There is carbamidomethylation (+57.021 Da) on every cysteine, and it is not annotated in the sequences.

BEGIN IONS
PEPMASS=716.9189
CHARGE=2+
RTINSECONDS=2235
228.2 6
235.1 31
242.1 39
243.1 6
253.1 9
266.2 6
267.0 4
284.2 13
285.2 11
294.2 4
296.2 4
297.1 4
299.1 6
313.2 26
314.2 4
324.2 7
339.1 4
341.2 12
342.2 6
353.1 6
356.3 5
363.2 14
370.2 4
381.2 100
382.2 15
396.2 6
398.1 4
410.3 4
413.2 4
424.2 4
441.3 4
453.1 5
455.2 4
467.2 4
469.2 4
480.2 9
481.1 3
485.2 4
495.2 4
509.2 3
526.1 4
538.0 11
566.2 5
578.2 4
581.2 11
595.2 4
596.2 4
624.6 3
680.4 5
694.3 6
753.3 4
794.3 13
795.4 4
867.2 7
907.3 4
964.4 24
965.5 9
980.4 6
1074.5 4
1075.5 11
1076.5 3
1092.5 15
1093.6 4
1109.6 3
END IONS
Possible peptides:
1. ALGVQGINVTVPHK (99%)
Modifications: none; Elemental formula: C64H109N19O18; Calculated mass: 1431.8198 Da; Precursor error: +2.4 ppm; Intensity explained: 61%; Backbone bonds with an ion: 9 of 13; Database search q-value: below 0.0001; Organism: Bacillus subtilis; Residues whose order the peaks leave open: A1-G3, G6-I7, H13-K14
Peak identities:
242.1 → b3+
284.2 → y2+
313.2 → a4+
341.2 → b4+
363.2 → y3-H2O+
381.2 → y3+
382.2 → y3+ M+1
441.3 → a5+
469.2 → b5+
480.2 → y4+
481.1 → y4+ M+1
509.2 → b6-NH3+
581.2 → y5+
680.4 → y6+
753.3 → b8+
794.3 → y7+
795.4 → y7+ M+1
964.4 → y9+
965.5 → y9+ M+1
1074.5 → y10-H2O+
1075.5 → y10-NH3+
1076.5 → y10-NH3+ M+1
1092.5 → y10+
1093.6 → y10+ M+1

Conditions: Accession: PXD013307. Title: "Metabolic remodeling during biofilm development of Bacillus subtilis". This sample is of Bacillus subtilis subsp. subtilis NCIB 3610 = ATCC 6051 = DSM 10 origin. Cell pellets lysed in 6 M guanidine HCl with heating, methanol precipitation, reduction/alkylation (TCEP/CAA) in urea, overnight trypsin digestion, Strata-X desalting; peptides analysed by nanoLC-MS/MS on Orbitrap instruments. Experimental condition: strain: NCIB 3610; material: pellicle biofilm cells; time: 32 h. enzyme=trypsin. The method of fragmentation was HCD. Fragment masses are of low resolution, good to about 0.5 m/z.